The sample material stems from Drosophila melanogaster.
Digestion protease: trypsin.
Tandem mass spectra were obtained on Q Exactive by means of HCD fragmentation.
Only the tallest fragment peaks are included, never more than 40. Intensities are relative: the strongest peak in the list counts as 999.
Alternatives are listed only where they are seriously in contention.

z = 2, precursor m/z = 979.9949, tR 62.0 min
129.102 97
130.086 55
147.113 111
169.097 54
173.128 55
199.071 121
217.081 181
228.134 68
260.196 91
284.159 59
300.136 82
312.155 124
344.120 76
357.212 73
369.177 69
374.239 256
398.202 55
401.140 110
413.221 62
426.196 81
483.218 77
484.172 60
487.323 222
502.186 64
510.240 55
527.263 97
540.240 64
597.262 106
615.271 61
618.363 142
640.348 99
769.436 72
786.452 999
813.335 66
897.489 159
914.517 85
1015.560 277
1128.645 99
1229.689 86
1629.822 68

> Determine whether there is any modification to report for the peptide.
No reportable modification.

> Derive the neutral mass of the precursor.
From (m/z − 1.00728) × 2 we get 1957.975 Da.

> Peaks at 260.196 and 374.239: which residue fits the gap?
Gap 114.043: asparagine (N), residue mass 114.043.

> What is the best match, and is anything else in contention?
* ESIGGGGGDTLTQPAMLNLK - very strong

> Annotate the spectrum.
[(147.11, "y1"), (260.20, "y2"), (374.24, "y3"), (487.32, "y4"), (618.36, "y5"), (786.45, "y7"), (914.52, "y8"), (1015.56, "y9"), (1128.65, "y10"), (1229.69, "y11"), (1629.82, "y17"), (217.08, "b2"), (615.27, "b8"), (129.10, "y1-18"), (130.09, "y1-17"), (357.21, "y3-17"), (897.49, "y8-17"), (199.07, "b2-18"), (312.16, "b3-18"), (369.18, "b4-18"), (426.20, "b5-18"), (483.22, "b6-18"), (540.24, "b7-18"), (597.26, "b8-18"), (813.34, "b10-18"), (169.10, "internal-PA"), (228.13, "internal-LN"), (300.14, "internal-PAM"), (398.20, "internal-TQPA"), (413.22, "internal-PAML"), (527.26, "internal-PAMLN"), (640.35, "internal-PAMLNL")]

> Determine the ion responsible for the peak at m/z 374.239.
At m/z 374.239: y3, corresponding to the last 3 residues (NLK), charge 1+.

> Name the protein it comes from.
Serrate RNA effector molecule homolog (Ars2, Q9V9K7), residues 140 to 159.

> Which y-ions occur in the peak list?
y1, y2, y3, y4, y5, y7, y8, y9, y10, y11 and y17.